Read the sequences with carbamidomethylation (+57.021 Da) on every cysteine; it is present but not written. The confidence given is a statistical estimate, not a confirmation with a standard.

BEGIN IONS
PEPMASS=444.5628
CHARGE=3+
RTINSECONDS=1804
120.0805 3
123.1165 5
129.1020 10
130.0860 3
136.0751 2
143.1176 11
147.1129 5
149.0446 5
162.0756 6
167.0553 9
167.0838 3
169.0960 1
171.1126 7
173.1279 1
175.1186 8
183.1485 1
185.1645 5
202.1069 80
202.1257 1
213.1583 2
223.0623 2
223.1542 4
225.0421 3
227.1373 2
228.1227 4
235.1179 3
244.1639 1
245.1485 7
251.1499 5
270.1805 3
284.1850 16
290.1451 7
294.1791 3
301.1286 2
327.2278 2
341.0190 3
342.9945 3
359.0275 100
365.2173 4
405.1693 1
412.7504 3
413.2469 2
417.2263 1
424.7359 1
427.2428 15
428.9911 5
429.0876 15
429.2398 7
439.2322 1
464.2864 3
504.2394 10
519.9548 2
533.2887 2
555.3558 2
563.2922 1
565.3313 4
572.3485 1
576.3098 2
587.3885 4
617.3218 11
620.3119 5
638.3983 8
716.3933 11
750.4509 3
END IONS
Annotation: y1 = 147.1129, y2 = 294.1791, y3 = 365.2173, y4 = 464.2864, y5 = 565.3313, b2 = 235.1179, b6 = 563.2922, b7 = 620.3119, y1-H2O = 129.1020, y1-NH3 = 130.0860, imm. F = 120.0805
ID: HPLTGGGM[Oxidation]TVAFK
Confidence: good, 90%
Modified residues: oxidation on M8 | Error: -2.8 ppm | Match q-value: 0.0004 | Taxon: Homo sapiens | Precursor neutral mass: 1330.667 Da | Residues whose order the peaks leave open: H1-P2, L3-G6

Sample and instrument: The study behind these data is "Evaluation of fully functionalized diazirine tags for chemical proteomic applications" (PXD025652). Derived from Homo sapiens. The peptides result from digestion with trypsin. Fragmentation was carried out by HCD, with Orbitrap Fusion Lumos as the instrument.